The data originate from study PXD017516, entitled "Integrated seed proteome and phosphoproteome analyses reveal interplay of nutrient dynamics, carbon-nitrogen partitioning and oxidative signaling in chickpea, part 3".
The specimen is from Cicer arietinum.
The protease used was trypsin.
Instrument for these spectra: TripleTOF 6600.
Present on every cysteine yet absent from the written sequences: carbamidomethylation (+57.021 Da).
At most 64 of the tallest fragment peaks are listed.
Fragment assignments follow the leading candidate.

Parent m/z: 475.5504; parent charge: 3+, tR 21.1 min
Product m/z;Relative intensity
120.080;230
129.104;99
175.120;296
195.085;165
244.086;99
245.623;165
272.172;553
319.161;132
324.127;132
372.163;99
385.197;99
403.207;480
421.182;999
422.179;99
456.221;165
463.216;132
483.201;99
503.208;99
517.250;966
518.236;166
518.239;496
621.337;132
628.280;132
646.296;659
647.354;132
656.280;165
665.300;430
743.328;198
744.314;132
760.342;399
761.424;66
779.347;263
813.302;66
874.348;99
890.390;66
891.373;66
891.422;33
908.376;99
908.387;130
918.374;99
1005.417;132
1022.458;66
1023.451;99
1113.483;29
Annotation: {"y1": 175.120, "y2": 272.172, "y3": 403.207, "y4": 517.250, "y5": 646.296, "y6": 760.342, "b2": 195.085, "b3": 324.127, "b4": 421.182, "b5": 518.236, "b6": 665.300, "b7": 779.347, "b8": 908.387, "y5-H2O": 628.280, "y6-NH3": 743.328, "y6-NH3^2": 372.163, "b8-H2O": 890.390, "b8-NH3": 891.373, "b9-NH3": 1005.417, "b9-NH3^2": 503.208, "internal PPFN": 456.221, "imm. F": 120.080}
Possible identities:
1) GHEPPFNENMPR: 0.99
Calculated mass: 1423.6303 Da
Mass error: -0.6 ppm
Bond coverage: 10 of 11
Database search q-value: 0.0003
Taxon: Cicer arietinum
Precursor neutral mass: 1423.629 Da
Order taken from the database: G1-H2